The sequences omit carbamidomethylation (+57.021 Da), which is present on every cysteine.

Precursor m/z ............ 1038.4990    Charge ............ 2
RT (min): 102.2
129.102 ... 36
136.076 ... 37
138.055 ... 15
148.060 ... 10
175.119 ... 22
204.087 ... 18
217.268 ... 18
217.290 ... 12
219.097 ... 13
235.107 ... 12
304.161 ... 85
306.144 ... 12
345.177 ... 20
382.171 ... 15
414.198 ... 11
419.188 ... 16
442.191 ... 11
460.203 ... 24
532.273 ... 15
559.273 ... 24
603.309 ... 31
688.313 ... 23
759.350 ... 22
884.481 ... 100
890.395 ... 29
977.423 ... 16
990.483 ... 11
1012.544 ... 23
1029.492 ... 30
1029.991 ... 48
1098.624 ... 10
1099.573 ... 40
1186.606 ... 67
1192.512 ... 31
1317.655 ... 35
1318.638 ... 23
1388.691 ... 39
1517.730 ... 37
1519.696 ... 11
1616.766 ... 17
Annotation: [(175.12, "y1"), (304.16, "y2"), (419.19, "y3"), (532.27, "y4"), (603.31, "y5"), (884.48, "y8"), (1012.54, "y9"), (1099.57, "y10"), (1186.61, "y11"), (1317.66, "y12"), (1388.69, "y13"), (1517.73, "y14"), (345.18, "b3"), (460.20, "b4"), (559.27, "b5"), (688.31, "b6"), (759.35, "b7"), (890.40, "b8"), (977.42, "b9"), (1192.51, "b11"), (442.19, "b4-H2O"), (1029.49, "precursor-H2O(2+)"), (1029.99, "precursor-NH3(2+)")]
Best match: KTDDVEAMSSQPALALDER
Reliability: confident
Close rivals: none
Monoisotopic mass: 2074.9841 Da
Error: -0.3 ppm
Matched intensity: 74%
Cleavages seen: 14 of 18
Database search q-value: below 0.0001
Source protein: Microtubule-associated protein 1B (MAP1B, P46821)
Species: Homo sapiens
Neutral mass: 2074.983 Da

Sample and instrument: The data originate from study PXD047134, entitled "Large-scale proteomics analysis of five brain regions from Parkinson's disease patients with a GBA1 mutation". organism=Homo sapiens. The sample: material: brain tissue; clinical group: control. Digestion protease: trypsin. The instrument in this experiment was Q Exactive HF; ions were fragmented by HCD.